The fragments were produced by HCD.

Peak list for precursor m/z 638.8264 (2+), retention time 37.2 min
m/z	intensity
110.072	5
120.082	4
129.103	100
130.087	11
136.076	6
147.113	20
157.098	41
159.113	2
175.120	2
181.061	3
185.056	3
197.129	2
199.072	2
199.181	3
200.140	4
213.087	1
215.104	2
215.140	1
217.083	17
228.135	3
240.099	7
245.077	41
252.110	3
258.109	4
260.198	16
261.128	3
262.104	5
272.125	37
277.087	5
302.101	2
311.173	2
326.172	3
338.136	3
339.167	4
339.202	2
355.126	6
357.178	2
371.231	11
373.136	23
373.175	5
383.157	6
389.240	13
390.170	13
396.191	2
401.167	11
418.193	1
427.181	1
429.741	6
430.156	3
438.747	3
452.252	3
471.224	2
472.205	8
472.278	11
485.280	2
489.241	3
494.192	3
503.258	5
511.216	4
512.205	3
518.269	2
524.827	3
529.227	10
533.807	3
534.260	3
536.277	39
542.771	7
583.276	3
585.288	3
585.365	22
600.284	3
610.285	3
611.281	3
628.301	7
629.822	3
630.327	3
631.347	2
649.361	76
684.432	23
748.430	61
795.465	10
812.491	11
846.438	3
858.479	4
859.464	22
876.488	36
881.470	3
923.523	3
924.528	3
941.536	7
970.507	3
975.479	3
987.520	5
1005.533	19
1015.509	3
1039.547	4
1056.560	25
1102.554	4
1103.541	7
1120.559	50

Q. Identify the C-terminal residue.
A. Lysine, K.

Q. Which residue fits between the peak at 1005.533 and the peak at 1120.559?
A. The gap amounts to 115.026; the matching residue is aspartate (D) at residue mass 115.027.

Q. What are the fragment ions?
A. 147.11 [y1]; 260.20 [y2]; 389.24 [y3]; 536.28 [y4]; 649.36 [y5]; 748.43 [y6]; 876.49 [y7]; 438.75 [y7²⁺]; 1005.53 [y8]; 1120.56 [y9]; 157.10 [b2]; 272.13 [b3]; 401.17 [b4]; 529.23 [b5]; 628.30 [b6]; 130.09 [y1-NH3]; 371.23 [y3-H2O]; 472.28 [y4-CH4SO]; 518.27 [y4-H2O]; 585.37 [y5-CH4SO]; 631.35 [y5-H2O]; 684.43 [y6-CH4SO]; 812.49 [y7-CH4SO]; 858.48 [y7-H2O]; 859.46 [y7-NH3]; 429.74 [y7-H2O²⁺]; 941.54 [y8-CH4SO]; 987.52 [y8-H2O]; 1056.56 [y9-CH4SO]; 1102.55 [y9-H2O]; 1103.54 [y9-NH3]; 383.16 [b4-H2O]; 511.22 [b5-H2O]; 512.21 [b5-NH3]; 610.29 [b6-H2O]; 129.10 [a2]; 373.18 [a4]; 629.82 [precursor-H2O²⁺]; 200.14 [internal QV-CO]; 215.10 [internal VD]; 217.08 [internal DE-CO]; 228.14 [internal QV]; 240.10 [internal EQ-H2O]; 245.08 [internal DE]; 258.11 [internal EQ]; 261.13 [internal LM[+15.9949]]; 277.09 [internal M[+15.9949]E]; 339.17 [internal EQV-H2O]; 355.13 [internal DEQ-H2O]; 357.18 [internal EQV]; 373.14 [internal DEQ]; 390.17 [internal LM[+15.9949]E]; 472.21 [internal VDEQ]; 489.24 [internal VLM[+15.9949]E]; 503.26 [internal LM[+15.9949]EL]; 630.33 [precursor-H2O²⁺ 13C]

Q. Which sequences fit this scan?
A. GVDEQVLM[+15.9949]ELK
Confidence: 0.99

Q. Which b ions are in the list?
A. b2, b3, b4, b5 and b6.

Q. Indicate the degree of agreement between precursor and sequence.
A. Taking 638.8263 as the calculated m/z, the error equals +0.2 ppm.

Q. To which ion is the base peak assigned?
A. The m/z 129.103 peak is a2, meaning the first 2 residues (GV), charge 1+, minus CO.

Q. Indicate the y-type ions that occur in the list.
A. y1, y2, y3, y4, y5, y6, y7, y8 and y9.